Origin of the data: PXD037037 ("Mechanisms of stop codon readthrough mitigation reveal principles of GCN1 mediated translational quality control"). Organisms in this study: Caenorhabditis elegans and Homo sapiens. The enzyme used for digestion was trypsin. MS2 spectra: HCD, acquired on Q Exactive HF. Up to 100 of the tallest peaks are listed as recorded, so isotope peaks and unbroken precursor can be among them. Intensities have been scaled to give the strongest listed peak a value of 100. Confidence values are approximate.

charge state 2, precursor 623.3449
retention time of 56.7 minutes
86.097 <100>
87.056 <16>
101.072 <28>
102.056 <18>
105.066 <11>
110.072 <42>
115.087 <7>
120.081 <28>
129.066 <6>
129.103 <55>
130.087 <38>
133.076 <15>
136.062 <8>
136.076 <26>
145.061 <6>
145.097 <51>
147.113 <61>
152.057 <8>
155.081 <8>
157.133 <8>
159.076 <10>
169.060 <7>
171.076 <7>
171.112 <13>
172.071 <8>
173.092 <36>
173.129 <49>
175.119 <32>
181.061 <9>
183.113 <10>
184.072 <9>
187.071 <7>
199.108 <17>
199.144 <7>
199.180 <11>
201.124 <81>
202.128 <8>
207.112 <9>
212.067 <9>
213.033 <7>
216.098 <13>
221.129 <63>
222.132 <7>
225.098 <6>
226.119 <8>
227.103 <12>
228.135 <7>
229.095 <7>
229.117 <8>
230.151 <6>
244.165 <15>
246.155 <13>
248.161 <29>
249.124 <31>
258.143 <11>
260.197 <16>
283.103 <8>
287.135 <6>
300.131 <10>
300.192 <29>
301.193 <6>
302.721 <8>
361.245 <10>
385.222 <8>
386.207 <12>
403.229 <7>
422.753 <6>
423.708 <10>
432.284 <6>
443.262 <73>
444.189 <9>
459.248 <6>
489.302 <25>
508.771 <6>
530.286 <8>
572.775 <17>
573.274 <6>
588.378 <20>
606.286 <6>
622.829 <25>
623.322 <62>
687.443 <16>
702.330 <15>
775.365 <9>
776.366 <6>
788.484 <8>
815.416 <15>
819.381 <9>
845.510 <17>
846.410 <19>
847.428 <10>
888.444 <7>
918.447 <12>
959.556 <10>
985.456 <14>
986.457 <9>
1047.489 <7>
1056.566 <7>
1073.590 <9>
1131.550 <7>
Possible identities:
1. TANNGTVVGAITK (prob. 0.99)
PTMs: none; Bond coverage: 11 of 12; Measured neutral mass: 1244.675 Da; Order not shown by the fragments: T1-A2
Explained peaks: L/I immonium (86.097), y1 (147.113), y1-H2O (129.103), a2 (145.097), y1-NH3 (130.087), b2 (173.092), y2 (248.161), int TVV (300.192), y5 (489.302), y6 (588.378), y9 (845.510), y7 (687.443), N immonium (87.056), int GTV (258.143), int ANN (300.131), y3 (361.245), y10 (959.556), y11 (1073.590), b2-H2O (155.081), y8 (788.484), y11-NH3 (1056.566), int VGA (228.135), b3 (287.135), y2-H2O (230.151), int TVV isotope (301.193), y4 (432.284)